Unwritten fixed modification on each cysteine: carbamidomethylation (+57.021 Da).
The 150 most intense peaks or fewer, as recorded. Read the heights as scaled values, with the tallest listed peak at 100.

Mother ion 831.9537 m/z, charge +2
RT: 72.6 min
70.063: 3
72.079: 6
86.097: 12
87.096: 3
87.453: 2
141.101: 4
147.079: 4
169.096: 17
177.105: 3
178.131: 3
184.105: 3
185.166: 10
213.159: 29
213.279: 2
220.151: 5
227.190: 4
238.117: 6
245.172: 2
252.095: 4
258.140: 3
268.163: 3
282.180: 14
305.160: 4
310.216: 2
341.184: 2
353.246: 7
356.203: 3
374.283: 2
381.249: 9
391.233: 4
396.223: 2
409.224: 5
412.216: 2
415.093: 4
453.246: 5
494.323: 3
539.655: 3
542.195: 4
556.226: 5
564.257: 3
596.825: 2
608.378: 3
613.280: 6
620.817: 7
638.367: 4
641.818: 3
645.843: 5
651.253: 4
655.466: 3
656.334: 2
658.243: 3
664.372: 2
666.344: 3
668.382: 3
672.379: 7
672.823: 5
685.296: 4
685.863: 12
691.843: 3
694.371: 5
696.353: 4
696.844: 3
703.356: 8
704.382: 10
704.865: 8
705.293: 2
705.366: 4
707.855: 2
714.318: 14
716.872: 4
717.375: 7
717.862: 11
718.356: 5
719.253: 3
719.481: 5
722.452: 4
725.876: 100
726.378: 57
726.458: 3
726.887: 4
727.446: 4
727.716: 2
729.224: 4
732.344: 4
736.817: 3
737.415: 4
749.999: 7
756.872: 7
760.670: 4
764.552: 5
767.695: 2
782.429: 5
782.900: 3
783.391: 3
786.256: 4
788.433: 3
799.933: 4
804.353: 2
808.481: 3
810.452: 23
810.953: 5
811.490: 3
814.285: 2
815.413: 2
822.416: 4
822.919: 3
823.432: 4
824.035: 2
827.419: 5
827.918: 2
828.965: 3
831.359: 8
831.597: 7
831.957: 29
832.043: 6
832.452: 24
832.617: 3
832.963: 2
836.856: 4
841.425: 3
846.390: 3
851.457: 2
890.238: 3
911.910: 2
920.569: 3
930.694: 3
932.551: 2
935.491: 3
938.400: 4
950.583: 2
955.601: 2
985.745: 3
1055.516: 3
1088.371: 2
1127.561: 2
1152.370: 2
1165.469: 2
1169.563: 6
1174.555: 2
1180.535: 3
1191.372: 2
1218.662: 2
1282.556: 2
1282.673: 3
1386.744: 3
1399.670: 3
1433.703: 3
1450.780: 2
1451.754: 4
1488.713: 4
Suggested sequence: VLPALNGK[+43.0058]LTGM[+15.9949]SFR
Certainty: 90%
Explained intensity: 44%
Bond coverage: 10 of 14
Peak identities:
  70.06 Imm-P
  72.08 Imm-V
  86.10 Imm-L/I
  185.17 a2
  213.16 b2
  282.18 LPA internal
  305.16 y2-NH3
  310.22 b3
  381.25 b4
  396.22 PALN internal
  409.22 y3
  453.25 PALNG internal
  608.38 b6
  613.28 y5
  714.32 y6
  716.87 y13-H2O++
  717.38 y13-NH3++
  725.88 y13++
  726.38 y13++ isotope
  782.43 y14++
  823.43 prec-NH3++
  827.42 y7
  831.96 prec++
  832.45 prec++ isotope
  932.55 b9-NH3
  1055.52 y9
  1169.56 y10
  1218.66 y11-CH4SO
  1282.67 y11
  1386.74 y13-CH4SO
  1433.70 y13-NH3

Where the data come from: The sample was sourced from Morus alba. The sample: material: suspension culture cells; extract: total protein, phenol extraction, tryptic digest. Proteolysis: trypsin. Spectra were acquired by CID fragmentation; the instrument was 6550 iFunnel Q-TOF LC/MS.